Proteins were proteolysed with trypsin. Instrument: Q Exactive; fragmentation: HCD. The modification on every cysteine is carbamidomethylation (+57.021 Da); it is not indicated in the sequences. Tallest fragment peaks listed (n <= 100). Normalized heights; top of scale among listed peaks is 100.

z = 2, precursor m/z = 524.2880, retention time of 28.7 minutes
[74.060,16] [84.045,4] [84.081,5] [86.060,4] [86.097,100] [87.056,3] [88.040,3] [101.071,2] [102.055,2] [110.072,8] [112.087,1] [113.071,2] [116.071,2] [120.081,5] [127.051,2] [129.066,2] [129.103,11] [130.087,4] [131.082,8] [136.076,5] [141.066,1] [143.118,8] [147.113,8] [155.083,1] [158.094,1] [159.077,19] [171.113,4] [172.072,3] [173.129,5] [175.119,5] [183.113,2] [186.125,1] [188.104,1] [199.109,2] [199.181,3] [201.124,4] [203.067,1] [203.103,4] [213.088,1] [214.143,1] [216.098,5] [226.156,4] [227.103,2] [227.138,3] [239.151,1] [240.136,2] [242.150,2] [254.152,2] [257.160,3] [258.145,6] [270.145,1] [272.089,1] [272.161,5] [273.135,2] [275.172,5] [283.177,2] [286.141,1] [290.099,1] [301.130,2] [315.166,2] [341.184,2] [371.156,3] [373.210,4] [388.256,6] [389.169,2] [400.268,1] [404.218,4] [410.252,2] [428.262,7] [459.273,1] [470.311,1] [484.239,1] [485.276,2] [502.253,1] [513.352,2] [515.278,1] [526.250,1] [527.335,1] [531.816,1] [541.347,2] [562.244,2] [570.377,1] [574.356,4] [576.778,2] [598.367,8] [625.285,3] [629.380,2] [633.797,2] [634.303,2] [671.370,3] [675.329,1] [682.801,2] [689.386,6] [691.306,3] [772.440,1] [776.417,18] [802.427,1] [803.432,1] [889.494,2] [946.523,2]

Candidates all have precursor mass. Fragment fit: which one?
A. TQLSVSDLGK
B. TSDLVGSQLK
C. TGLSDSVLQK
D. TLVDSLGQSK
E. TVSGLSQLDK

C, peptide TGLSDSVLQK.

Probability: 0.99
Identified fragments: 74.060 is a1, 84.045 is imm Q-NH3, 84.081 is imm K-NH3, 86.097 is imm L/I, 88.040 is imm D, 101.071 is imm Q, 129.103 is y1-H2O, 130.087 is y1-NH3, 131.082 is a2, 141.066 is b2-H2O, 143.118 is internal-GL-CO, 147.113 is y1, 159.077 is b2, 171.113 is internal-GL, 173.129 is internal-LS-CO, 183.113 is internal-LS-H2O, 201.124 is internal-LS, 203.067 is internal-SD, 242.150 is internal-LQ, 254.152 is b3-H2O, 257.160 is y2-H2O, 258.145 is y2-NH3, 272.089 is internal-SDS-H2O, 272.161 is b3, 275.172 is y2, 290.099 is internal-SDS, 341.184 is b4-H2O, 388.256 is y3, 389.169 is internal-SDSV, 515.278 is p-H2O++, 574.356 is y5, 671.370 is y6-H2O, 689.386 is y6, 776.417 is y7, 889.494 is y8, 946.523 is y9